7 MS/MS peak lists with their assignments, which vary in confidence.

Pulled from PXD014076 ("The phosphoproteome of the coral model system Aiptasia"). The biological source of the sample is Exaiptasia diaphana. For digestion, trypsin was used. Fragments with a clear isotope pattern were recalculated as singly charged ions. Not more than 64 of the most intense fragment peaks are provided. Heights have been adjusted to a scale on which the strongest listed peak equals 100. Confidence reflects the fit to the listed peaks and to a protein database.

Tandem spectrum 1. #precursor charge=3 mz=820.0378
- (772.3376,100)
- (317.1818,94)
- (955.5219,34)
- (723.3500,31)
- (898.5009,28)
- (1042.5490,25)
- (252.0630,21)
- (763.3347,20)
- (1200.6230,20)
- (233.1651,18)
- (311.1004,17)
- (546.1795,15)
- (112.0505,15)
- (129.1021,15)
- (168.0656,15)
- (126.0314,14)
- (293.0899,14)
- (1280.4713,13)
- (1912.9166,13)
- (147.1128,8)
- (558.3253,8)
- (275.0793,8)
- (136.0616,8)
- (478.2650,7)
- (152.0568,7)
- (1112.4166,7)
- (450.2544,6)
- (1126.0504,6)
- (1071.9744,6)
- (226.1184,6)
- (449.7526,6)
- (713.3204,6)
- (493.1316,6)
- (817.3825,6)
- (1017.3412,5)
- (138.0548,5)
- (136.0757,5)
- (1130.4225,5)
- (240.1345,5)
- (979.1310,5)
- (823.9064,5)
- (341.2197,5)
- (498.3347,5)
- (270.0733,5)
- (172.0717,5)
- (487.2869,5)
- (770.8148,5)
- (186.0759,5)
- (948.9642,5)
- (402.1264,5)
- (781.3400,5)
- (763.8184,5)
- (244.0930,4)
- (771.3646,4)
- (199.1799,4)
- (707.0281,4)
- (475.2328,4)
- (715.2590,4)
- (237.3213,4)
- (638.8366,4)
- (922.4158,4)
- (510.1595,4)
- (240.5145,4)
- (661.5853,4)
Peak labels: 147.11 y1 +K, 317.18 y3 +P[Oxidation]G, 487.29 y5 +GL, 558.33 y6 +A, 898.50 y10, 449.75 y10++, 955.52 y11 +G, 478.27 y11++, 1042.55 y12 +S, 1200.62 y14 +GT, 1912.92 y21, 172.07 b2 +NG, 402.13 b4 +DD, 546.18 b6 +GS, 1017.34 b11, 1130.42 b12 +L, 129.10 y1-H2O, 270.07 b3-NH3, 1112.42 b12-H2O, 341.22 int VAGL, 450.25 y10++ isotope
What it could be:
  NGDDGSP[Oxidation]GEDGLQGTSGPSGVAGLP[Oxidation]GK, probability 70%

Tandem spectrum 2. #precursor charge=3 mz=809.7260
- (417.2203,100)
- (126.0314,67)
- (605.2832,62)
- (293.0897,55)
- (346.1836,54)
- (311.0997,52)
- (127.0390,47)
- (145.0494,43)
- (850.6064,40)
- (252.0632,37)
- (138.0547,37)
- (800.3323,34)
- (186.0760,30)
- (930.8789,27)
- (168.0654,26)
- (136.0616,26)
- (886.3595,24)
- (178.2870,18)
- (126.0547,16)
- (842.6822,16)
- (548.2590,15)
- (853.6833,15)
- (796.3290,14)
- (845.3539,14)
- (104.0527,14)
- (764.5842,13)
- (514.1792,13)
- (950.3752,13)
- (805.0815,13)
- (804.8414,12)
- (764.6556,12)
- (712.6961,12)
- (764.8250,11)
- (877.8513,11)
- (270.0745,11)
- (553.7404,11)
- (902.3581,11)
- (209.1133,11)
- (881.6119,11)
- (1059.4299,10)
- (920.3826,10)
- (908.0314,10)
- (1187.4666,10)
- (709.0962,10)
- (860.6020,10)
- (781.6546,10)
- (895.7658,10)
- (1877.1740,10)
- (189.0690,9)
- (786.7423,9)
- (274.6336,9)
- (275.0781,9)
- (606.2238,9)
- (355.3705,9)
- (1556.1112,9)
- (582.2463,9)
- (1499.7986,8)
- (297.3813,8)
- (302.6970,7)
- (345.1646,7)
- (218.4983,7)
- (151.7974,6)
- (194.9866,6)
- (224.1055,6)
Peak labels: none
What it could be: no peptide assigned

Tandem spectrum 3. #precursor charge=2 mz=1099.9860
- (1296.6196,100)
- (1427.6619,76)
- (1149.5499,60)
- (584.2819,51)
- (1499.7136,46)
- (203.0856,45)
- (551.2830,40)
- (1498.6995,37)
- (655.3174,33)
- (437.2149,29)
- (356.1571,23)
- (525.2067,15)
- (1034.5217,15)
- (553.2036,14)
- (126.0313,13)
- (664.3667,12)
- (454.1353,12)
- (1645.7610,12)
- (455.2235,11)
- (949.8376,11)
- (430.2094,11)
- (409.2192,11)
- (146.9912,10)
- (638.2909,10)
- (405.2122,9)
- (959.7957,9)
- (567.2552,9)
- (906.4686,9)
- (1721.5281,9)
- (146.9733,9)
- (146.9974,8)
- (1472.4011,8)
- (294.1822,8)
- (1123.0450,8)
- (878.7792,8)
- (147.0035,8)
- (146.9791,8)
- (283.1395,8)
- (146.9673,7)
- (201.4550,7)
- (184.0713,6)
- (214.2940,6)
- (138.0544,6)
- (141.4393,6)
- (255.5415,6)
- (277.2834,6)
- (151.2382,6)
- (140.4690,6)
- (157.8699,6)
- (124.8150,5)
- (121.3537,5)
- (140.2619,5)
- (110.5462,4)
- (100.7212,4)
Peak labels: 294.18 y2 +FK, 551.28 y4 +QE, 664.37 y5 +I, 906.47 y7 +NQ, 1034.52 y8 +Q, 1149.55 y9 +D, 1296.62 y10 +F, 1427.66 y11 +M, 1498.70 y12 +A, 1645.76 y13 +F, 454.14 b4, 553.20 b5 +V, 405.21 y3-H2O, 356.16 b4-H3PO4, 455.22 b5-H3PO4, 525.21 a5, 203.09 int AM, 1499.71 y12 isotope
What it could be:
  ATS[Phospho]NVFAMFDQNQIQEFK at M+1, probability 55%
  AT[Phospho]SNVFAMFDQNQIQEFK at M+1, probability 45%

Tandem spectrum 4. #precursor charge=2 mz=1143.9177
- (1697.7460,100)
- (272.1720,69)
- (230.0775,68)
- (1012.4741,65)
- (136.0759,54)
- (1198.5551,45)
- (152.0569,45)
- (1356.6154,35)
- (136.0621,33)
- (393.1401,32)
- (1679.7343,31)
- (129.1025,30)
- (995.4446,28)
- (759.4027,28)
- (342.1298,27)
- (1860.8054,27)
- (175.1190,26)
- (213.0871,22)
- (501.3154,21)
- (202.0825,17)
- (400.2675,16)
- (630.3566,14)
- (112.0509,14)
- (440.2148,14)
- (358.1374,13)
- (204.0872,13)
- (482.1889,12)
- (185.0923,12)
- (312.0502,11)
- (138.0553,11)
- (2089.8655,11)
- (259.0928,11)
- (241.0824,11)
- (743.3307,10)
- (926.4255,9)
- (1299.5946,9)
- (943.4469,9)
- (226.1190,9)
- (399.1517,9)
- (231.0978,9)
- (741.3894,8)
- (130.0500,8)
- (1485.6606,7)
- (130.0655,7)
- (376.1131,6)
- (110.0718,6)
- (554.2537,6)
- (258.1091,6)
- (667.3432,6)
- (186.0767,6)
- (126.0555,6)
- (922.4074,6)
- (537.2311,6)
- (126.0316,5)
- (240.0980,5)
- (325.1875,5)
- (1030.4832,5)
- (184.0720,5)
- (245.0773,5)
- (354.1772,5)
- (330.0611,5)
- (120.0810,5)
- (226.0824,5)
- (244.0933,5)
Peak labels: 175.12 y1 +R, 272.17 y2 +P, 400.27 y3 +K, 501.32 y4 +T, 630.36 y5 +E, 759.40 y6 +E, 230.08 b2 +ND, 393.14 b3 +Y, 741.39 y6-H2O, 943.45 y8-H3PO4, 1030.48 y9-H3PO4, 376.11 b3-NH3, 202.08 a2, 342.13 int PDE, 399.15 int PDEG, 136.08 immonium Y
What it could be:
  NDYPDEGT[Phospho]WSS[Phospho]DEETKPR at M+1, probability 65%
  NDYPDEGTWS[Phospho]S[Phospho]DEETKPR at M+1, probability 15%
  NDYPDEGT[Phospho]WS[Phospho]SDEETKPR at M+1, probability 15%

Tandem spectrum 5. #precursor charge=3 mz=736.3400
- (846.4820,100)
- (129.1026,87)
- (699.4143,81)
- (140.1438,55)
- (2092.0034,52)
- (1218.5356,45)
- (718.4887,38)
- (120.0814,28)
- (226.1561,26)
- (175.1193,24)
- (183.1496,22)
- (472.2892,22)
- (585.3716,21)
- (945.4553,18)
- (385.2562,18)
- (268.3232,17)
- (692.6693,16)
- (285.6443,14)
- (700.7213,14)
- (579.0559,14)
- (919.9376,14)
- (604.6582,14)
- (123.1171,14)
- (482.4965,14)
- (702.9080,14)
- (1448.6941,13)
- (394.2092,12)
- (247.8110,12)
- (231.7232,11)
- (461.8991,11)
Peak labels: 175.12 y1 +R, 385.26 y3 +PL, 472.29 y4 +S, 585.37 y5 +I, 699.41 y6 +N, 846.48 y7 +F, 285.64 b6-H3PO4++, 120.08 immonium F
What it could be:
  KVSADS[Phospho]IPES[Phospho]SVFNISPLR at M+1, probability 30%
  KVSADS[Phospho]IPESS[Phospho]VFNISPLR at M+1, probability 20%
  KVS[Phospho]ADS[Phospho]IPESSVFNISPLR at M+1, probability 15%
  KVS[Phospho]ADSIPES[Phospho]SVFNISPLR at M+1, probability 10%

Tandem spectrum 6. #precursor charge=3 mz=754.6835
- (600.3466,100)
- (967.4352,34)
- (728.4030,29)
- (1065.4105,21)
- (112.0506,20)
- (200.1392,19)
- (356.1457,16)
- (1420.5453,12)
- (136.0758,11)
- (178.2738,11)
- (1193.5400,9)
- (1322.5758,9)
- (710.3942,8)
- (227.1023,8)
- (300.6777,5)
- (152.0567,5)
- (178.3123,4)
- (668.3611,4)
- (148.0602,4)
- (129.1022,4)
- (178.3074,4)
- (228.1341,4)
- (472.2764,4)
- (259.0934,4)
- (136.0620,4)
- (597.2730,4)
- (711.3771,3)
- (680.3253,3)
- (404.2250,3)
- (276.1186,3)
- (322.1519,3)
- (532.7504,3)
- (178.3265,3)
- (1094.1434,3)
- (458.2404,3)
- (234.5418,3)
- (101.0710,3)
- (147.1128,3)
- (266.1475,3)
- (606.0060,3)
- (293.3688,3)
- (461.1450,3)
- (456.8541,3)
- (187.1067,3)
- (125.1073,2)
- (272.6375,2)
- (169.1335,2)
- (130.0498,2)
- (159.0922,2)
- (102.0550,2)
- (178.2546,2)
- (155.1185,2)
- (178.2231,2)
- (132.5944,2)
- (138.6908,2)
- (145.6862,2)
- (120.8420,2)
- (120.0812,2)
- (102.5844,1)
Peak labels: 404.23 y4, 600.35 y6 +PV, 300.68 y6++, 728.40 y7 +Q, 668.36 b6, 1065.41 b9 +DS[Phospho]D, 1420.55 b12 +PEE, 710.39 y7-H2O, 711.38 y7-NH3, 967.44 b9-H3PO4, 1193.54 b11-H3PO4, 1322.58 b12-H3PO4, 227.10 int PE, 259.09 int EE, 356.15 int PEE, 101.07 immonium Q, 102.06 immonium E
What it could be:
  IPTQEVDS[Phospho]DPEEIQPVTAGR at M+1, probability 90%
Modified residues: phosphorylation on S8; Order not fixed by the main ion series: I1-V6, D7-D9, P10-E12, P15-V16, T17-R20

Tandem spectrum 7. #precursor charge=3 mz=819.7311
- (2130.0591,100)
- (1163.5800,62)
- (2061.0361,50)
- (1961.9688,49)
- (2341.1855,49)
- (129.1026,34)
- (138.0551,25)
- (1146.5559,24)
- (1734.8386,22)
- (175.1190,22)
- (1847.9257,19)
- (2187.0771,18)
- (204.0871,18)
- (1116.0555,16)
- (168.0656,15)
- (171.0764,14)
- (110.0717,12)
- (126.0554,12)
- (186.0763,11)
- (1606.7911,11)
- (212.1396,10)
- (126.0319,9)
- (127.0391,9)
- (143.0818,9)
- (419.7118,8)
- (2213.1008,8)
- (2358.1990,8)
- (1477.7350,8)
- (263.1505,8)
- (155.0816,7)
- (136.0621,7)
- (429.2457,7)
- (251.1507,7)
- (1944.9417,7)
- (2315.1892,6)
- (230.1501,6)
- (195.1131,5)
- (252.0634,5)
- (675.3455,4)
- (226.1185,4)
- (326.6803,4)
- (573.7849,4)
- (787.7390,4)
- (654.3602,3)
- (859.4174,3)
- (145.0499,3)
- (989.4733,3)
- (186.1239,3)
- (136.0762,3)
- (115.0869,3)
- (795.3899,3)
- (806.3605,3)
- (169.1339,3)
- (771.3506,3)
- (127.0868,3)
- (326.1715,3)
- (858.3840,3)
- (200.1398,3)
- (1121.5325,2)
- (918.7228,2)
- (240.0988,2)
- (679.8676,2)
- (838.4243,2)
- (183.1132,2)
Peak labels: 175.12 y1 +R, 326.68 y5++, 838.42 y7 +GE, 419.71 y7++, 1163.58 y10 +PVE, 675.35 y12++ +SV, 1477.74 y13 +Q, 1606.79 y14 +Q[Deamidated], 1734.84 y15 +Q, 1847.93 y16 +L, 1961.97 y17 +N, 2061.04 y18 +V, 230.15 b2 +KT, 1146.56 y10-NH3, 573.78 y10-NH3++, 859.42 y15-NH3++, 1944.94 y17-NH3, 2130.06 y19-H3PO4, 1116.06 y20-H3PO4++, 212.14 b2-H2O, 240.10 b4-NH3++, 326.17 int PVE, 136.08 immonium Y
What it could be:
  KTS[Phospho]VNLQQ[Deamidated]QSVPVEGESYARR, probability 65%
  KTS[Phospho]VNLQ[Deamidated]QQSVPVEGESYARR, probability 10%
  KTS[Phospho]VNLQQQ[Deamidated]SVPVEGESYARR, probability 10%